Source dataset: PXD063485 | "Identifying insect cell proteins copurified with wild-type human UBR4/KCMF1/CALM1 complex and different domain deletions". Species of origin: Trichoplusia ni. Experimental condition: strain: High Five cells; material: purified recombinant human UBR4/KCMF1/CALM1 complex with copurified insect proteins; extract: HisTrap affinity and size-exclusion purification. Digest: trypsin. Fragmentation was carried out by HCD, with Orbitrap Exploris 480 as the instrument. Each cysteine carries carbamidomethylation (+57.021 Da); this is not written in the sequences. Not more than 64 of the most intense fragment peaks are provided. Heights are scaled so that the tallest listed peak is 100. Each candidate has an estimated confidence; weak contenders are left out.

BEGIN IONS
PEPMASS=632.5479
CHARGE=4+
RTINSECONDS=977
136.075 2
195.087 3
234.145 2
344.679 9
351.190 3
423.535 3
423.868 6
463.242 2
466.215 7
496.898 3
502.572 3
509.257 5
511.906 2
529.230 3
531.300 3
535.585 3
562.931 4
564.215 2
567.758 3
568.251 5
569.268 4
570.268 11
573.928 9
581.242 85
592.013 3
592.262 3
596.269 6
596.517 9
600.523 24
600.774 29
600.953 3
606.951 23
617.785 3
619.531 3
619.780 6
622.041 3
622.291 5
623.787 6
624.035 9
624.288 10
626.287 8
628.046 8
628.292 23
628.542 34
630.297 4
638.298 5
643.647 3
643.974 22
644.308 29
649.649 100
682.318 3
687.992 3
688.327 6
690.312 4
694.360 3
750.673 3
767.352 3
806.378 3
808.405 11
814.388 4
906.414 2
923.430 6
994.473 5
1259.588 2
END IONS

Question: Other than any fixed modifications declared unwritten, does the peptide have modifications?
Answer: None to report.

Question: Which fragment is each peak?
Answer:
m/z 531.30: y4
m/z 694.36: y5 +Y
m/z 808.41: y6 +N
m/z 923.43: y7 +D
m/z 994.47: y8 +A
m/z 1259.59: y10 +QH
m/z 630.30: y10++
m/z 814.39: y13++ +PRD
m/z 649.65: y15+++ +YR
m/z 687.99: y16+++ +D
m/z 195.09: b2 +GH
m/z 351.19: b3 +R
m/z 466.22: b4 +D
m/z 581.24: b5 +D
m/z 423.54: b10+++
m/z 767.35: b12++ +QH
m/z 511.91: b12+++
m/z 535.59: b13+++ +A
m/z 573.93: b14+++ +D
m/z 906.41: y7-NH3
m/z 564.22: b5-NH3
m/z 626.29: b10-NH3++
m/z 690.31: b11-NH3++
m/z 628.05: p-H2O++++
m/z 628.29: p-NH3++++
m/z 136.08: imm Y
m/z 628.54: p-NH3++++ 13C
m/z 688.33: y16+++ 13C

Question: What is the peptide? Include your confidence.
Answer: GHRDDYRPRDQHADNYNRNK
Confidence: 99%

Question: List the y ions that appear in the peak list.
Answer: y4, y5, y6, y7, y8, y10, y13, y15 and y16.

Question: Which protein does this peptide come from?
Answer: RNA-binding protein 7 (LOC113497765, A0A7E5VY63), residues 163 to 182.

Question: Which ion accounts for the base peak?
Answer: m/z 649.649 corresponds to y15+++, i.e. the last 15 residues (YRPRDQHADNYNRNK), charge 3+.

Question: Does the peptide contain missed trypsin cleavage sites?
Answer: Missed sites: 3, after R3, R9 and R18.